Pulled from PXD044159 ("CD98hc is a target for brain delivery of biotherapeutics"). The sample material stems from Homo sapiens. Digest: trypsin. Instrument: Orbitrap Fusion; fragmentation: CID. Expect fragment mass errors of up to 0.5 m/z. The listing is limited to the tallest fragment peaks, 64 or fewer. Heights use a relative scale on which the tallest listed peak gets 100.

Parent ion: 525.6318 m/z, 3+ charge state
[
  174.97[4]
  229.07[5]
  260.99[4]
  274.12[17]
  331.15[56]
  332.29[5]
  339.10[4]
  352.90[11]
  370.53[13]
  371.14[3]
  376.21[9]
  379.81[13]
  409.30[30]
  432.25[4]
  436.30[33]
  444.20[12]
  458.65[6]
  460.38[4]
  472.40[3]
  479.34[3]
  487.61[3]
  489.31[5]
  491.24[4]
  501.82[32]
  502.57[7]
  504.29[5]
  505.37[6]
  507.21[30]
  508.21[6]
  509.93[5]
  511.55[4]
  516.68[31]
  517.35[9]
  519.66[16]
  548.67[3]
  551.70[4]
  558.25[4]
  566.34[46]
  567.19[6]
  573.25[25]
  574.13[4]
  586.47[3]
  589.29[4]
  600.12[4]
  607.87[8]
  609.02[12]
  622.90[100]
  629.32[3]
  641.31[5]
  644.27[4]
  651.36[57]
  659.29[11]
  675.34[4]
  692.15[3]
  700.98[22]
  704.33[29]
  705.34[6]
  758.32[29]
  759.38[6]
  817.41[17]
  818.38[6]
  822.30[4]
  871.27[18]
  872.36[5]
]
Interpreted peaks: 174.97 -> y1; 274.12 -> y2; 331.15 -> y3; 352.90 -> y6²⁺; 379.81 -> b5²⁺; 409.30 -> y7²⁺; 436.30 -> b6²⁺; 444.20 -> y4; 501.82 -> b7²⁺; 519.66 -> prec-H2O³⁺; 558.25 -> b3; 566.34 -> b8²⁺; 573.25 -> y5; 574.13 -> y5 M+1; 622.90 -> b9²⁺; 641.31 -> b4-H2O; 651.36 -> b10²⁺; 659.29 -> b4; 700.98 -> b11²⁺; 704.33 -> y6; 705.34 -> y6 M+1; 758.32 -> b5; 759.38 -> b5 M+1; 817.41 -> y7; 818.38 -> y7 M+1
Putative IDs:
- [TMT6plex]-NVDTVLMELGVR | firm, 99%
Modified residues: a TMT 6/10/11-plex tag on the N-terminus | Chemical formula: C65[13C]4H120N17[15N]O21S | Mass error: +2.2 ppm | Cleavages seen: 9 of 11 | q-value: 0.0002 | Taxon: Homo sapiens | Residues the ladder does not order: N1-D3